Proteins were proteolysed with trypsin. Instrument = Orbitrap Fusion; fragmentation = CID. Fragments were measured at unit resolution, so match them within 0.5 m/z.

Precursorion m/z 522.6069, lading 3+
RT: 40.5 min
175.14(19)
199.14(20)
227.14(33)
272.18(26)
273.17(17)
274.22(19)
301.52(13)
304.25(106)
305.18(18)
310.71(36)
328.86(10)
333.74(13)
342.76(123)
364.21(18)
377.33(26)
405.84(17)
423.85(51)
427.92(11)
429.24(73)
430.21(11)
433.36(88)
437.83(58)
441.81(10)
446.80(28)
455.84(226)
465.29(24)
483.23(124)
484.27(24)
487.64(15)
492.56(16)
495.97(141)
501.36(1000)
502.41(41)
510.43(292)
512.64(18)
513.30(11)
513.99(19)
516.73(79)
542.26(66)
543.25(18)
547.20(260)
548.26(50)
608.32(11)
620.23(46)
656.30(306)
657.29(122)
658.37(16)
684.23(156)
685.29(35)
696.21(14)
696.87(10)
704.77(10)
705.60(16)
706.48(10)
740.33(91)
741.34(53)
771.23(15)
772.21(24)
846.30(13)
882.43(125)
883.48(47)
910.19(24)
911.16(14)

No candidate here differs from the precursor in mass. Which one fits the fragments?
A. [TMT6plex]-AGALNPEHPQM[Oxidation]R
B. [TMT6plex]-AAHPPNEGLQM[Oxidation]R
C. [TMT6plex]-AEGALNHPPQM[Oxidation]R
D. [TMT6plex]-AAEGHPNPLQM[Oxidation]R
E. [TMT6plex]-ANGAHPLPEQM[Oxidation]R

Option A.

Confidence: 0.99
Fragment assignments: 304.25 -> y7^3; 342.76 -> y5^2; 377.33 -> b6^2; 429.24 -> b3; 430.21 -> b3 isotope; 446.80 -> y7-H2O^2; 455.84 -> y7^2; 501.36 -> b8-H2O^2; 510.43 -> b8^2; 516.73 -> precursor-H2O^3; 542.26 -> b4; 543.25 -> b4 isotope; 547.20 -> y4; 548.26 -> y4 isotope; 656.30 -> b5; 657.29 -> b5 isotope; 684.23 -> y5; 685.29 -> y5 isotope; 882.43 -> b7; 883.48 -> b7 isotope